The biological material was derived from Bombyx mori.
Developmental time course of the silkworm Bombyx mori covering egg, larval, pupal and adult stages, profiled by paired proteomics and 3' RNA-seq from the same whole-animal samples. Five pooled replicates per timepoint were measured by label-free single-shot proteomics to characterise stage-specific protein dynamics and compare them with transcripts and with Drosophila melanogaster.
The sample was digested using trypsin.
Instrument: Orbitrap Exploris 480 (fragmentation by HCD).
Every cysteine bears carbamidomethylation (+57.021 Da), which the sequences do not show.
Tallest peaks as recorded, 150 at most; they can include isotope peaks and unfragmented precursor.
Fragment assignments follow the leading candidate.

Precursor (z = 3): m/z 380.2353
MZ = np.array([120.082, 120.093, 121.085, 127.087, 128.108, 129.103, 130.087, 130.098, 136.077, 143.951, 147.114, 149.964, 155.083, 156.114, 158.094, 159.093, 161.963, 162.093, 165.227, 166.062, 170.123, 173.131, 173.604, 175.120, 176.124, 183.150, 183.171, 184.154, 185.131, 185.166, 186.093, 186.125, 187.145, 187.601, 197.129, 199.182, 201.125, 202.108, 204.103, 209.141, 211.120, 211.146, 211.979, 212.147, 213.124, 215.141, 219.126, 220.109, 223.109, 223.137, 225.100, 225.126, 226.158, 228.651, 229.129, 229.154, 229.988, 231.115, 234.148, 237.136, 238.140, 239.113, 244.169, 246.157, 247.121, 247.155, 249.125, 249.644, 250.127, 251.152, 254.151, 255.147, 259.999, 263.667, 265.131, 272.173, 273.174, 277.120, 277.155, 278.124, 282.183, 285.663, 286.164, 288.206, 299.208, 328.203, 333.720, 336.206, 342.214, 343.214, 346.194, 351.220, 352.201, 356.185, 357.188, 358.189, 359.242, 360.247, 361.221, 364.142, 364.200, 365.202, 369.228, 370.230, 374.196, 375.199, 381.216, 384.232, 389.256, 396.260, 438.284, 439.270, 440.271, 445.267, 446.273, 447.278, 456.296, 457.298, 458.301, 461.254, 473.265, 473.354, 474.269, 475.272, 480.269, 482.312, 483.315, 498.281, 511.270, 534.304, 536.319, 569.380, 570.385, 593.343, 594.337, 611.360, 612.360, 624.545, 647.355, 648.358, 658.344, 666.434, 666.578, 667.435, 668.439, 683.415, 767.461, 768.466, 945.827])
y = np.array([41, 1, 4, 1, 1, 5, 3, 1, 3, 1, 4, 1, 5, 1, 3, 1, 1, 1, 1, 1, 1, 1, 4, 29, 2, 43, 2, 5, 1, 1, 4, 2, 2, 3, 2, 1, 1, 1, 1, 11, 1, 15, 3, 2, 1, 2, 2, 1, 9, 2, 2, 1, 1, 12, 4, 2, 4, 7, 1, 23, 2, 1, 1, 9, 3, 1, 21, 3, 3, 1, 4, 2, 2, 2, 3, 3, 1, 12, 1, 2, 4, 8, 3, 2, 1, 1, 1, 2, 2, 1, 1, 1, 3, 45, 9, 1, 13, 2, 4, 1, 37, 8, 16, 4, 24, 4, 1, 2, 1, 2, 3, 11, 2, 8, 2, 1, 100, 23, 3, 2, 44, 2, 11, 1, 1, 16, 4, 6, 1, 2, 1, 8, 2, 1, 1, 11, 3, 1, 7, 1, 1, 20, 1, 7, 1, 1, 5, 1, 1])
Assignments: 175.120 -> y(1), 246.157 -> y(2), 359.242 -> y(3), 456.296 -> y(4), 228.651 -> y(4)²⁺, 569.380 -> y(5), 666.434 -> y(6), 333.720 -> y(6)²⁺, 237.136 -> b(2), 374.196 -> b(3), 187.601 -> b(3)²⁺, 473.265 -> b(4), 285.663 -> b(5)²⁺, 158.094 -> y(1)-NH3, 229.129 -> y(2)-NH3, 342.214 -> y(3)-NH3, 438.284 -> y(4)-H2O, 439.270 -> y(4)-NH3, 219.126 -> b(2)-H2O, 356.185 -> b(3)-H2O, 209.141 -> a(2), 445.267 -> a(4), 183.150 -> internal-PL-CO, 185.131 -> internal-LA, 197.129 -> internal-VP, 211.146 -> internal-PL, 282.183 -> internal-PLA, 336.206 -> internal-VHV, 176.124 -> y(1)+i, 184.154 -> internal-PL-CO+i, 212.147 -> internal-PL+i, 229.154 -> y(4)²⁺+i, 238.140 -> b(2)+i, 286.164 -> b(5)²⁺+i, 357.188 -> b(3)-H2O+i, 358.189 -> b(3)-H2O+2i, 360.247 -> y(3)+i, 375.199 -> b(3)+i, 440.271 -> y(4)-NH3+i, 446.273 -> a(4)+i, 447.278 -> a(4)+2i, 457.298 -> y(4)+i, 458.301 -> y(4)+2i, 474.269 -> b(4)+i, 475.272 -> b(4)+2i, 570.385 -> y(5)+i, 667.435 -> y(6)+i, 668.439 -> y(6)+2i
Ranking:
- HVHVPLPLAR | 99%
Modified residues: none; Calculated mass: 1137.6771 Da; Matched intensity: 60%; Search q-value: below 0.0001; Measured neutral mass: 1137.684 Da; Order taken from the database: H1-V2